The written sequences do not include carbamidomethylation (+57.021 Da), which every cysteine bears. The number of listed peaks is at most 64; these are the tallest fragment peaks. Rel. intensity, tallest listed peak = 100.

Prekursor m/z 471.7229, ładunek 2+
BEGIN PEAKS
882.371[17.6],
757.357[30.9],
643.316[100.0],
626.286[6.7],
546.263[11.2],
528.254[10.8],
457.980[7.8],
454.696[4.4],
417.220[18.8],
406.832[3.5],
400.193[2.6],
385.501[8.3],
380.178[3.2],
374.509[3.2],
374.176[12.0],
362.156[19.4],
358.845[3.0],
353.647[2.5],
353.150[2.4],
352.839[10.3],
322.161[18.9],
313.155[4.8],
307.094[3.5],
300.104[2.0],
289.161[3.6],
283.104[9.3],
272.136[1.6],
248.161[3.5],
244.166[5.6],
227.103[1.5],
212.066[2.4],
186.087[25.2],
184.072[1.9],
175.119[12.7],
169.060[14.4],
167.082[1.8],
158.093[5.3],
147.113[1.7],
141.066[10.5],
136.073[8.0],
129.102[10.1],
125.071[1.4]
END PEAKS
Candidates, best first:
1. ANNPEQNR - 99%
Formula: C36H59N15O15
Mass error: -0.3 ppm
Bonds covered: 6 of 7
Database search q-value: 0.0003
Source protein: Staphylococcal nuclease domain-containing protein 1 (SND1, Q7KZF4)
Location: 141-148
Peak identities:
| m/z | ion |
|---|---|
| 158.093 | a2+ |
| 169.060 | b2-NH3+ |
| 175.119 | y1+ |
| 186.087 | b2+ |
| 227.103 | PE internal |
| 272.136 | a3+ |
| 283.104 | b3-NH3+ |
| 289.161 | y2+ |
| 313.155 | y5-H2O++ |
| 322.161 | y5++ |
| 400.193 | y3-NH3+ |
| 417.220 | y3+ |
| 528.254 | y4-H2O+ |
| 546.263 | y4+ |
| 626.286 | y5-NH3+ |
| 643.316 | y5+ |
| 757.357 | y6+ |

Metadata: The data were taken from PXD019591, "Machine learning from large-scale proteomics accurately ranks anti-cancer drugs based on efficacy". Species: Homo sapiens. Sample conditions: material: cancer cell line. The peptides result from digestion with trypsin. Instrument of acquisition: Q Exactive Plus.